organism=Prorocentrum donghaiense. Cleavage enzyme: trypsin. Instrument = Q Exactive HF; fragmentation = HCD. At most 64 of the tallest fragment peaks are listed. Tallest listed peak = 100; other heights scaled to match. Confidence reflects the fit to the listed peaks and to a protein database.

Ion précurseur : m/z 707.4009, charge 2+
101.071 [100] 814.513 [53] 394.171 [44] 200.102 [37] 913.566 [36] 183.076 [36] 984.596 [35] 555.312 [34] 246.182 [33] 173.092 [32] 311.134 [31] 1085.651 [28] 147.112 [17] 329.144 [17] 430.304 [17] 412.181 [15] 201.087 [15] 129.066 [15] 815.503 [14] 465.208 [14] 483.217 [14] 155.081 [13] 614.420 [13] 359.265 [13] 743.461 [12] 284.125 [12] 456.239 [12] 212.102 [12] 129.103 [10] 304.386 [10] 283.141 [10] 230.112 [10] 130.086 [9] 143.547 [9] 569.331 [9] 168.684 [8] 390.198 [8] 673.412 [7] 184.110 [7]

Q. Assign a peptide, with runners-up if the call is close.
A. EAQTAVAEALAIVK (prob. 0.99)

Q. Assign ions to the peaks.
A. 101.071 imm Q | 129.103 y1-H2O | 130.086 y1-NH3 | 147.112 y1 | 173.092 a2 | 183.076 b2-H2O | 200.102 AQ internal | 201.087 b2 | 212.102 QT-H2O internal | 230.112 QT internal | 246.182 y2 | 311.134 b3-H2O | 329.144 b3 | 359.265 y3 | 412.181 b4-H2O | 430.304 y4 | 483.217 b5-H2O | 614.420 y6 | 743.461 y7 | 814.513 y8 | 913.566 y9 | 984.596 y10 | 1085.651 y11

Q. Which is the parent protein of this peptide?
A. Uncharacterized protein (PCOR1329_LOCUS3810, A0ABN9PKI8, Prorocentrum cordatum), residues 99 to 112.

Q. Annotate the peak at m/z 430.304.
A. The peak at m/z 430.304 comes from y4, that is, the last 4 residues (AIVK), charge 1+.